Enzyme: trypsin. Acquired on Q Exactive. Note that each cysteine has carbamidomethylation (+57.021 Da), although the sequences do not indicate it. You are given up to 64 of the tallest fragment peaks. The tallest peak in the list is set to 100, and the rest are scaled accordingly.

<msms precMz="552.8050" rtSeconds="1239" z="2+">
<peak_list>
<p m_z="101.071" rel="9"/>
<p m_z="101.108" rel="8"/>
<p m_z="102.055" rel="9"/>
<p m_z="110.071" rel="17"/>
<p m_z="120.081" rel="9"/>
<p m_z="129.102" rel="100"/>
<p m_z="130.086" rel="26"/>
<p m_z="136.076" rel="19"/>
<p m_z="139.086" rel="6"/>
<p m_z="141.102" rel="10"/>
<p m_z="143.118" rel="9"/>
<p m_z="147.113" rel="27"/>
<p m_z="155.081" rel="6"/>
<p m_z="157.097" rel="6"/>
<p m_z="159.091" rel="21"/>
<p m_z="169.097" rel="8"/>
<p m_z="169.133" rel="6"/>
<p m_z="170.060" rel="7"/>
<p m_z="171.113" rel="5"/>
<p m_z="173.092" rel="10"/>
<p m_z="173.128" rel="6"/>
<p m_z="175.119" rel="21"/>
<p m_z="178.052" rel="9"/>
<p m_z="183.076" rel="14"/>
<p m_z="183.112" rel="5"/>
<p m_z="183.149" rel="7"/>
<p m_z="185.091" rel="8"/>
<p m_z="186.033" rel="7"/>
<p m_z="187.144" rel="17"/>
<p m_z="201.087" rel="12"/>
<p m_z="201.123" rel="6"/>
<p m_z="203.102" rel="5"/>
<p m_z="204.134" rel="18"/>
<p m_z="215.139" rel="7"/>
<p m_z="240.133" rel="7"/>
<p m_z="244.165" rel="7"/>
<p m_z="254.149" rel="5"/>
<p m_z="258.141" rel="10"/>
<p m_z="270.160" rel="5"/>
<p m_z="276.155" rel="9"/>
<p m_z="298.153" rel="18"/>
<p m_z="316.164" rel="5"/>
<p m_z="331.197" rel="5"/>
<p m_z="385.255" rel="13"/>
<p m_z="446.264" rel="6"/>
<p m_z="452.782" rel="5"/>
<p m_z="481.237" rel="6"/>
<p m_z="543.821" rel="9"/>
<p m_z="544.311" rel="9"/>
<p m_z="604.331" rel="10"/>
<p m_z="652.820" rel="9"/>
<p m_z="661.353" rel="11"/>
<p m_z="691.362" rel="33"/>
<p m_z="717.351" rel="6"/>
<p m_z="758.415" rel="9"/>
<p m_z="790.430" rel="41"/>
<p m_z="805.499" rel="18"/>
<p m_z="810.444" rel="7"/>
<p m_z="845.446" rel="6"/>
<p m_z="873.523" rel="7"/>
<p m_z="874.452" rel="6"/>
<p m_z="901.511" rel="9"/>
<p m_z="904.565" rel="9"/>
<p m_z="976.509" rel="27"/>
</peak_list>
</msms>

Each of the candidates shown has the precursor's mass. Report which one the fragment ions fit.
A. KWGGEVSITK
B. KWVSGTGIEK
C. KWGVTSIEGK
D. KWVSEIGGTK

B, that is, KWVSGTGIEK.

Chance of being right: 0.99
Fragment matches:
mz,ion
147.113,y(1)
276.155,y(2)
446.264,y(4)
604.331,y(6)
691.362,y(7)
790.430,y(8)
976.509,y(9)
129.102,y(1)-H2O
130.086,y(1)-NH3
258.141,y(2)-H2O
298.153,b(2)-NH3
101.108,a(1)
102.055,imm. E
159.091,imm. W